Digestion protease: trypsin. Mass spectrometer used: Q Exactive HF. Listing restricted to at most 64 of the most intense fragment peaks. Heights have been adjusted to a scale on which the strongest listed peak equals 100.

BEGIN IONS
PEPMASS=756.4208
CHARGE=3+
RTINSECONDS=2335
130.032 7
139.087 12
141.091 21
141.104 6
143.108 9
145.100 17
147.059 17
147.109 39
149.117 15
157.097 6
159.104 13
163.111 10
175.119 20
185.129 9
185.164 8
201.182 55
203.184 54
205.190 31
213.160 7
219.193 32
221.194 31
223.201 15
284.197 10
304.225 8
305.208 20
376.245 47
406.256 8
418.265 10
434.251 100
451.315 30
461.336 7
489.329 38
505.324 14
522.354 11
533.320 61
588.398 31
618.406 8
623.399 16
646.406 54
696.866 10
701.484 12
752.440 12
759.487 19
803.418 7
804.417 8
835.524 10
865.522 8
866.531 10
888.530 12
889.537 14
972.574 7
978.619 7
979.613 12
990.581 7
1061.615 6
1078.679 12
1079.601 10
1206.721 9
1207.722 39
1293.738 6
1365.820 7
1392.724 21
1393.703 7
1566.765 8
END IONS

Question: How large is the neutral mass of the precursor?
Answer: 2266.241 Da, i.e. (m/z − 1.00728) × 3.

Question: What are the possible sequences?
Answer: [+304.2054]-AIVIC[+71.0371]PTDEDLK[+304.2054]DR
Certainty: fairly high, 90%

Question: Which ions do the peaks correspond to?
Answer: 376.245 b1 | 489.329 b2 | 588.398 b3 | 1392.724 y9 | 175.119 y1 | 305.208 intact tag | 701.484 b4 | 696.866 y9²⁺ | 835.524 y4 | 1079.601 y6 | 418.265 y4²⁺ | 1566.765 y10 | 461.336 a2 | 972.574 b6

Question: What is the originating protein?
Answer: Heteroous nuclear ribonucleoprotein U like 1 (HNRNPUL1, A0A452EQB5), residues 506 to 519 (not unique: other genes encoding it, 1).

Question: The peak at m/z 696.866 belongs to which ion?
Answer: The peak at m/z 696.866 is assigned to y9²⁺, which represents the last 9 residues (PTDEDLKDR), charge 2+.